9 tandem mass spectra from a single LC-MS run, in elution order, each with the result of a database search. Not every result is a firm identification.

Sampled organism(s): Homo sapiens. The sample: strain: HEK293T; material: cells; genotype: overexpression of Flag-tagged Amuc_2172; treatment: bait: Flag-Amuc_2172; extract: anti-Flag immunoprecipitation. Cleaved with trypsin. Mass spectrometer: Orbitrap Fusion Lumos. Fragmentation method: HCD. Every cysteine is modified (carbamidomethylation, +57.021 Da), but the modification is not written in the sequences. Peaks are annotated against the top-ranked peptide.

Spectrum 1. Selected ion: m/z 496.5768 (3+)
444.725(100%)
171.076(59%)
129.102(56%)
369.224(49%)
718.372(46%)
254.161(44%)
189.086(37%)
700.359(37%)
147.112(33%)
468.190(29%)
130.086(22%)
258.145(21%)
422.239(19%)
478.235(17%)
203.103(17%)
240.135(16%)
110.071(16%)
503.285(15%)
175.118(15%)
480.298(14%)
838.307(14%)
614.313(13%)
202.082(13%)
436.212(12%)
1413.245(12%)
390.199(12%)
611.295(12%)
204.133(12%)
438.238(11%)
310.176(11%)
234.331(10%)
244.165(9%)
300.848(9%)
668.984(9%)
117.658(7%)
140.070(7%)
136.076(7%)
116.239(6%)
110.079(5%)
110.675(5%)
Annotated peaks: no assignments
Best match: no peptide assigned
Precursor neutral mass: 1486.709 Da

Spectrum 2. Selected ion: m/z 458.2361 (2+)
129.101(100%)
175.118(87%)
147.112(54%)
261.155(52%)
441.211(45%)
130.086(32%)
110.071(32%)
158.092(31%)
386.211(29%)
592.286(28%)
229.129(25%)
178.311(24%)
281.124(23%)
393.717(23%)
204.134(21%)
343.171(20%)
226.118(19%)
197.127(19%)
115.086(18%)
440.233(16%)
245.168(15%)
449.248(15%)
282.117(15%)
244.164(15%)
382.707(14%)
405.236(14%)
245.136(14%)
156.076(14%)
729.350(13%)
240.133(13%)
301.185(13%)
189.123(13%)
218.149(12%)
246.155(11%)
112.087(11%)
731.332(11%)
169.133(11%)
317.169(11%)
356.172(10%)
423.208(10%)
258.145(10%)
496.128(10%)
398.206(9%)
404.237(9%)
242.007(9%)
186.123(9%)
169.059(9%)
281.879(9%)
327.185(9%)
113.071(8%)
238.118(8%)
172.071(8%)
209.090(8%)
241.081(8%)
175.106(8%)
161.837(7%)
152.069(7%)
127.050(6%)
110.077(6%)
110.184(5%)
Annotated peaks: no assignments
Best match: unassigned
Precursor neutral mass: 914.458 Da

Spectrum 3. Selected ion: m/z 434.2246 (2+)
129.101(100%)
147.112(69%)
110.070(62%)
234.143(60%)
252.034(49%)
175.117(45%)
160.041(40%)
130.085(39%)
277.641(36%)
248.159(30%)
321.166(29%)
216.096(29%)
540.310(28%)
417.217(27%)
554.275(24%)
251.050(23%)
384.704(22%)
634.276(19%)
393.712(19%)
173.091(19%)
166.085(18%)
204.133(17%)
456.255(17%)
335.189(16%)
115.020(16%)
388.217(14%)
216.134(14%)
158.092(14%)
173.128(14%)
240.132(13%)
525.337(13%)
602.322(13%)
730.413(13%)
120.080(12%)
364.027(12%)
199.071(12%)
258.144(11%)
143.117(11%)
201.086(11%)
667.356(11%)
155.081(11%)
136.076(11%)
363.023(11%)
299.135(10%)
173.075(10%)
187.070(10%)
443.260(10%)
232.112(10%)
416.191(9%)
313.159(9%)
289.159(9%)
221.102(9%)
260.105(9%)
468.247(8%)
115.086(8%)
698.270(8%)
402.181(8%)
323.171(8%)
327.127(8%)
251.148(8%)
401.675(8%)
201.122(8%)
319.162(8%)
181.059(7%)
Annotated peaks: no assignments
Best match: unassigned
Precursor neutral mass: 866.435 Da

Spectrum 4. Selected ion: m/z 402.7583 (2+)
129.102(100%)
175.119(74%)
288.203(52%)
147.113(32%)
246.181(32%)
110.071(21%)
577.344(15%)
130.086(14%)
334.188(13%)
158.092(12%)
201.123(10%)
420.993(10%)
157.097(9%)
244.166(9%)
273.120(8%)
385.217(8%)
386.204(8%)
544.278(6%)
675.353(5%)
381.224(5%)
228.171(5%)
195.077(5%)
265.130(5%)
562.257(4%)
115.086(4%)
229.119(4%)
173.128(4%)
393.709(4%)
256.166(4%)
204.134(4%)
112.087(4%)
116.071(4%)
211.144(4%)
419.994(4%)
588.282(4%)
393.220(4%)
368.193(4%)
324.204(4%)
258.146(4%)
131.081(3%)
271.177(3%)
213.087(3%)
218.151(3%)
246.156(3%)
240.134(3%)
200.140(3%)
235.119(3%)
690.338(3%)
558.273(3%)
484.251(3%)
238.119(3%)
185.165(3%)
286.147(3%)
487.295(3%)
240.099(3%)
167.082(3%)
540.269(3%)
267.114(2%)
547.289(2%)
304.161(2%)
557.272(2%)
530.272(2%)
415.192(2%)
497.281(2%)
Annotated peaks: no assignments
Best match: no confident match
Precursor neutral mass: 803.502 Da

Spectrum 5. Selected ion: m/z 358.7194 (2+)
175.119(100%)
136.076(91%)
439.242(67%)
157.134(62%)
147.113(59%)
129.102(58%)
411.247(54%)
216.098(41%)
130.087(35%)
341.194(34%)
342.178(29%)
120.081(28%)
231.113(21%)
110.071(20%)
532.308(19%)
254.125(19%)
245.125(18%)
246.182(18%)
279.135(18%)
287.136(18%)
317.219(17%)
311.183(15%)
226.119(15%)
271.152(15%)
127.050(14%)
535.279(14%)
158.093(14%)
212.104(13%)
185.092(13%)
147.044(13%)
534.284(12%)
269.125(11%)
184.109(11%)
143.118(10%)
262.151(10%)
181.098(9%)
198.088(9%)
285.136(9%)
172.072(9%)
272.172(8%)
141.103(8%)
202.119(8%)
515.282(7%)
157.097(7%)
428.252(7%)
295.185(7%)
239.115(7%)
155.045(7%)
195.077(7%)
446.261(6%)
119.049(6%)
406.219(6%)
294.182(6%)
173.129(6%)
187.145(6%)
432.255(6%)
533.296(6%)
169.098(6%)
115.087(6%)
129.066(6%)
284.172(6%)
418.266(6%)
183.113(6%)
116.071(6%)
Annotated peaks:
y1 +K 147.113
y2 +V 246.182
y3 +A 317.219
y4 +T 418.266
y5 +N 532.308
y1-18 129.102
y1-17 130.087
y5-17 515.282
a2 157.134
Best match: AINTAVK
Assignment confidence: 90%
Elemental formula: C31H57N9O10
Precursor neutral mass: 715.424 Da

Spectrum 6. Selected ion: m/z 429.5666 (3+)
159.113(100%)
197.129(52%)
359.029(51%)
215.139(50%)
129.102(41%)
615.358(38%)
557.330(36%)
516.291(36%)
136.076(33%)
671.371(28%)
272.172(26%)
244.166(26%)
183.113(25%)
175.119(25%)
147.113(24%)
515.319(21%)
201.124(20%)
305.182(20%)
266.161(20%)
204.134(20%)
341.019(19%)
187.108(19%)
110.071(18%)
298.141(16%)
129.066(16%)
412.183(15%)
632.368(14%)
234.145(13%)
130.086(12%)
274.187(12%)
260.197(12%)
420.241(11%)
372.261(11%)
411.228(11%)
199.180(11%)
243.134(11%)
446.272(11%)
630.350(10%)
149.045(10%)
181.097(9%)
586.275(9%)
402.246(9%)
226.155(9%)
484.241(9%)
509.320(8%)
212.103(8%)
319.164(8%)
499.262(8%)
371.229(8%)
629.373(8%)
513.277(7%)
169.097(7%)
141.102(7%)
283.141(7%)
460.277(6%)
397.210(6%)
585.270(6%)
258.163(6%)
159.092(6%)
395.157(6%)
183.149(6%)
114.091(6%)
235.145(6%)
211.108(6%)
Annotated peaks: no assignments
Best match: no confident match
Precursor neutral mass: 1285.678 Da

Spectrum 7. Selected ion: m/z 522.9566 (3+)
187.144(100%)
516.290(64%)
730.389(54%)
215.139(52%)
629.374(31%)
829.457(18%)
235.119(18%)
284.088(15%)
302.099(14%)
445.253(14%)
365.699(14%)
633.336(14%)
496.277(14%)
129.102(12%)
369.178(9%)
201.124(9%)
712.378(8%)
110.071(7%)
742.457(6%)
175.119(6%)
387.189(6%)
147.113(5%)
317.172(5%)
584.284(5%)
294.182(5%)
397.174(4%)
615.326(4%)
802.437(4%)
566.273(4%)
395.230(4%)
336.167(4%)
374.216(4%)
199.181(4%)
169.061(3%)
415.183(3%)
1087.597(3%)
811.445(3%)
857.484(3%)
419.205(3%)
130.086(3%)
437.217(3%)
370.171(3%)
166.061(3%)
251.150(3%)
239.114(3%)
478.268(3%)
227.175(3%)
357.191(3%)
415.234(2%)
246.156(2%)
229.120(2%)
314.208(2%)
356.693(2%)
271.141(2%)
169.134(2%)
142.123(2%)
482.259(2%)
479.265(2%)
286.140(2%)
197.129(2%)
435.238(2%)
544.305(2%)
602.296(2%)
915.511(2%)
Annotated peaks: no assignments
Best match: unidentified
Precursor neutral mass: 1565.848 Da
Part of the spectrum fits: EGDLIAAQAR (2+), giving y1 175.119, y2 246.156, b3 302.099, y3 374.216, b4 415.183, y4 445.253, y5 516.290, y6 629.374, y7 742.457, y8 857.484

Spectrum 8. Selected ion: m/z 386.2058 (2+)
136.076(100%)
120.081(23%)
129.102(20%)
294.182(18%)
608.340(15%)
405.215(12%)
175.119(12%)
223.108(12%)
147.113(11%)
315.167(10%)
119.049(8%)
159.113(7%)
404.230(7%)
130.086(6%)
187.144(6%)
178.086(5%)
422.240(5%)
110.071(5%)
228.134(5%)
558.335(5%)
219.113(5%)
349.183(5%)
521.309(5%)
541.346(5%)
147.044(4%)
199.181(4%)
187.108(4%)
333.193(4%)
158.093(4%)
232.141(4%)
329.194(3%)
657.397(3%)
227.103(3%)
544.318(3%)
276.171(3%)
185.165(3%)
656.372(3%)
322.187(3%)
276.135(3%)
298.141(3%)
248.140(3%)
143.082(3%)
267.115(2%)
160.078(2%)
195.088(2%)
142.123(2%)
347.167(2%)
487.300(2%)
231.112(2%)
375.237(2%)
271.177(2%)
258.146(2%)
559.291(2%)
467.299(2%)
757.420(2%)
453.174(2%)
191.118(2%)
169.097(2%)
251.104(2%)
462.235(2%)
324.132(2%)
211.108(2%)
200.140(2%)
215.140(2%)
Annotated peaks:
y1 +K 147.113
b3 +GSL 258.146
b4 +G 315.167
b5 +F 462.235
y1-18 129.102
y1-17 130.086
y6-17^2+ 349.183
internal SLGF 405.215
immonium F 120.081
immonium Y 136.076
Best match: GSLGFYK
Assignment confidence: 30%
Precursor neutral mass: 770.397 Da

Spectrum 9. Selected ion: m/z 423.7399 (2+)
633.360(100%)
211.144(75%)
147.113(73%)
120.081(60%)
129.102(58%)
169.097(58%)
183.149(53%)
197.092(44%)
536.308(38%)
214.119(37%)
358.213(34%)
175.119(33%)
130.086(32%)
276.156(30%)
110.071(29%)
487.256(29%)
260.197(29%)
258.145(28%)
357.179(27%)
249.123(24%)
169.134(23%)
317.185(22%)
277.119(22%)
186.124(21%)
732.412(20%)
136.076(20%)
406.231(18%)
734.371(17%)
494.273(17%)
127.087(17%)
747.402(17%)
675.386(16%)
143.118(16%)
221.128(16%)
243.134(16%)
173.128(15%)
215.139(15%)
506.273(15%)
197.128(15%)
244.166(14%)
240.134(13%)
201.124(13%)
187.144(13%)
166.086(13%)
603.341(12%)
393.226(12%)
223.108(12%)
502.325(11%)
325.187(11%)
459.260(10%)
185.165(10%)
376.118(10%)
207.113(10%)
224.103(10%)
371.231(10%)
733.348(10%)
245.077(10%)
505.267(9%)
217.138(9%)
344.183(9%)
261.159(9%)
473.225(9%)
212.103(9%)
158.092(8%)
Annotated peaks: no assignments
Best match: unassigned
Precursor neutral mass: 845.465 Da